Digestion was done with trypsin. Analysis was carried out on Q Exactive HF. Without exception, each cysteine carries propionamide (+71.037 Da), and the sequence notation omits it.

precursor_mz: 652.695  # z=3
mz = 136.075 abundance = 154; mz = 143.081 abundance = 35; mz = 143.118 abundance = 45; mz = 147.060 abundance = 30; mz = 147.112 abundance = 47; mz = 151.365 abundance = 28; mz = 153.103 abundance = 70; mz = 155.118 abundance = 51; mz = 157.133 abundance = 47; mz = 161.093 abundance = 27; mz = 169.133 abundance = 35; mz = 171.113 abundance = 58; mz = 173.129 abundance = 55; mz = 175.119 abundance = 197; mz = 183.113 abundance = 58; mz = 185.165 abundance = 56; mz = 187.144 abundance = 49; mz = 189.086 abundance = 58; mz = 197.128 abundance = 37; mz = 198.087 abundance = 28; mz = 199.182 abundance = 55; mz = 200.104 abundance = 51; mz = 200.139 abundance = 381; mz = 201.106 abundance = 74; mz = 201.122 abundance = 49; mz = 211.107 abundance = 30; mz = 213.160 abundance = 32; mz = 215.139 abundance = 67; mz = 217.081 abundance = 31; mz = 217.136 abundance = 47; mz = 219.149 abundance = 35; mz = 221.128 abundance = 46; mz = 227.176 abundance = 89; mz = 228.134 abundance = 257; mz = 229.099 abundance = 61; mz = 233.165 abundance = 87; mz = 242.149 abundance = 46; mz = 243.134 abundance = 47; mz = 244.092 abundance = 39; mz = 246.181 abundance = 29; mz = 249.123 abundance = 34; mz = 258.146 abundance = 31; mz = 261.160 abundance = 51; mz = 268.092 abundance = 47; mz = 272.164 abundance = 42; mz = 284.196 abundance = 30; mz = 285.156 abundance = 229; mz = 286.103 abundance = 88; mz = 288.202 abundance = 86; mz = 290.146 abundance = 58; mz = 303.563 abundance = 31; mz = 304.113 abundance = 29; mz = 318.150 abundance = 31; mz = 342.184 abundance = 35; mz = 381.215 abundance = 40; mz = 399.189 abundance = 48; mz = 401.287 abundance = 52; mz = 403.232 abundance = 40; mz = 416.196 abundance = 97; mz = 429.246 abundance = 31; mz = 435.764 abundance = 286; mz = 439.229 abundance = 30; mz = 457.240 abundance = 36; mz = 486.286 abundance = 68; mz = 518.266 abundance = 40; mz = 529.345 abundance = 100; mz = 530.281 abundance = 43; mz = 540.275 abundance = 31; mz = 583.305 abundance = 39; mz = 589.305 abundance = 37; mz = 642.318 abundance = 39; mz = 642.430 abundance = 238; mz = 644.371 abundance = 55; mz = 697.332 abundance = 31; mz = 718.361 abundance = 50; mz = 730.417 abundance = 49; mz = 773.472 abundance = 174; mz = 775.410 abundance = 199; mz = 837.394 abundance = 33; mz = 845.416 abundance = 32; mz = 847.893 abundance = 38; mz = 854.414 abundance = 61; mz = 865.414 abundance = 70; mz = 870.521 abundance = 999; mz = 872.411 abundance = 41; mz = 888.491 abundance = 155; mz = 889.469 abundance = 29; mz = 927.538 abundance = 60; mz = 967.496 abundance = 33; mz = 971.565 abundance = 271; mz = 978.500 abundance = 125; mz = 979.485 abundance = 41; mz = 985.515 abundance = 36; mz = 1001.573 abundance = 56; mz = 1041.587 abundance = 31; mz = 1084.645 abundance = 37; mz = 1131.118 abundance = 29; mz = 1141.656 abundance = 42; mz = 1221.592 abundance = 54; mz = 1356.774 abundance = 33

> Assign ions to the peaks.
{"LG-CO internal": 143.118, "LG internal": 171.113, "y1": 175.119, "IT-CO internal": 187.144, "IT-H2O internal": 197.128, "LI-CO internal": 199.182, "a2": 200.139, "PM-CO internal": 201.106, "b2-NH3": 211.107, "IT internal": 215.139, "LI internal": 227.176, "b2": 228.134, "PM internal": 229.099, "LQ internal": 242.149, "b3": 285.156, "y2": 288.202, "PML internal": 342.184, "y3": 401.287, "b4": 416.196, "y7^2+": 435.764, "y8^2+": 486.286, "y4": 529.345, "y5": 642.430, "b8-NH3": 697.332, "y6": 773.472, "b10-H2O": 854.414, "y7": 870.521, "b11-H2O": 967.496, "y8": 971.565, "b11": 985.515, "y9": 1084.645, "y13": 1356.774}

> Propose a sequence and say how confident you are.
NLGMIAGGTGITPMLQLIR (prob. 0.99)

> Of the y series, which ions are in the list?
y1, y2, y3, y4, y5, y6, y7, y8, y9 and y13.

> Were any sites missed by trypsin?
No missed sites.